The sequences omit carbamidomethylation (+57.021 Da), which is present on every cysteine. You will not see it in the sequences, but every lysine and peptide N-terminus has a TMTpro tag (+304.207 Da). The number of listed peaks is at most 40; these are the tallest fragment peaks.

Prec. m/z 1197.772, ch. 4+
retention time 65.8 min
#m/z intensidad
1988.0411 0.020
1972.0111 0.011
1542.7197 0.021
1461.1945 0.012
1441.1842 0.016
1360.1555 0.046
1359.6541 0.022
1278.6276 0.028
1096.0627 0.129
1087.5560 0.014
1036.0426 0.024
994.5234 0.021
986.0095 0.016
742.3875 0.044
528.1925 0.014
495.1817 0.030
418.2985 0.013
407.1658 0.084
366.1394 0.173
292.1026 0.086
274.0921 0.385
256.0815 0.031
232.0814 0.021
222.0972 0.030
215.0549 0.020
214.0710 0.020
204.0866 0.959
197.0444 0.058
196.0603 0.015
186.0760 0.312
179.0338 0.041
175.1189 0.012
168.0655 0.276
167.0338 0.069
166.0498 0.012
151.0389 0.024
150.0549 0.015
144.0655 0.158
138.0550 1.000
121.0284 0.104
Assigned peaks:
175.1189  y_1 +R
742.3875  y_5
418.2985  b_1 +L
138.0550  HexNAc fragment oxonium
144.0655  HexNAc fragment oxonium
168.0655  HexNAc-2H2O oxonium
186.0760  HexNAc-H2O oxonium
204.0866  HexNAc oxonium
274.0921  NeuAc-H2O oxonium
292.1026  NeuAc oxonium
366.1394  HexHexNAc oxonium
528.1925  Hex2HexNAc oxonium
994.5234  Y0(2+)
1096.0627  Y1(2+)
1278.6276  Y3(2+)
1359.6541  Y4(2+)
1988.0411  Y0
1360.1555  Y4(2+) M+1
Suggested sequence: LANLTQGEDQYYLR carrying about 2799 Da of N-glycan of unsettled composition, taking the precursor as the M+1 isotope peak, 90%

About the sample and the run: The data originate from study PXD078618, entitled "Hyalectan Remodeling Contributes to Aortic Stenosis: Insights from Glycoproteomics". The sample was taken from Homo sapiens. The sample: material: aortic valve leaflet; extract: guanidine HCl extract, glycopeptide enriched (HILIC-Z); multiplexed groups: control valve, noncalcified and calcified regions of diseased valve, pooled reference. Digestion: trypsin. Spectra were recorded on Orbitrap Ascend using HCD fragmentation.